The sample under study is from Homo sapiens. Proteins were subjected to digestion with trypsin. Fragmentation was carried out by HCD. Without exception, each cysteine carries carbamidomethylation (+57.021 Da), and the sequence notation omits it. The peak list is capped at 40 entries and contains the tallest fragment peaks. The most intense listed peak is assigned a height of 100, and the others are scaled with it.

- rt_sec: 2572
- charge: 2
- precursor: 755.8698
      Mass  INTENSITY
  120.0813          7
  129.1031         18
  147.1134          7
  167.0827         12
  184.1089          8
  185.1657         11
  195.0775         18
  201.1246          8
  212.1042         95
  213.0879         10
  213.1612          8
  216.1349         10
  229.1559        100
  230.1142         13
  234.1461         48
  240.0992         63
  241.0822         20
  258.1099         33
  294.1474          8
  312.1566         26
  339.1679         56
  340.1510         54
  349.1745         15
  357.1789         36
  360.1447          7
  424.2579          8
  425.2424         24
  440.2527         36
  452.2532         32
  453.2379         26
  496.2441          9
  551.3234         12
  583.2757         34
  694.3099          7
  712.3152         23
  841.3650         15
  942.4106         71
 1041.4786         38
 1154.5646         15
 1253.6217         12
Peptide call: QQ[+0.9840]VLVTEESFDSK (prob. 0.85); Q[+0.9840]QVLVTEESFDSK (prob. 0.15)
Too few site-determining ions to place the modification firmly.
Monoisotopic mass: 1509.7199 Da; Organism: Homo sapiens; Order not shown by the fragments: Q1-Q2
Matched peaks under the best match:
* 942.4106 = y8
* 240.0992 = b2-H2O
* 339.1679 = b3-H2O
* 340.1510 = b3-NH3
* 234.1461 = y2
* 1041.4786 = y9
* 357.1789 = b3
* 583.2757 = y5
* 258.1099 = b2
* 452.2532 = b4-H2O
* 453.2379 = b4-NH3
* 712.3152 = y6
* 241.0822 = b2-NH3
* 129.1031 = y1-H2O
* 349.1745 = y3
* 1154.5646 = y10
* 841.3650 = y7
* 230.1142 = a2
* 1253.6217 = y11
* 551.3234 = b5-H2O
* 185.1657 = internal VL-CO
* 216.1349 = y2-H2O
* 496.2441 = y4
* 213.1612 = internal VL
* 201.1246 = internal VT
* 147.1134 = y1
* 694.3099 = y6-H2O
* 360.1447 = internal TEE
* 120.0813 = imm F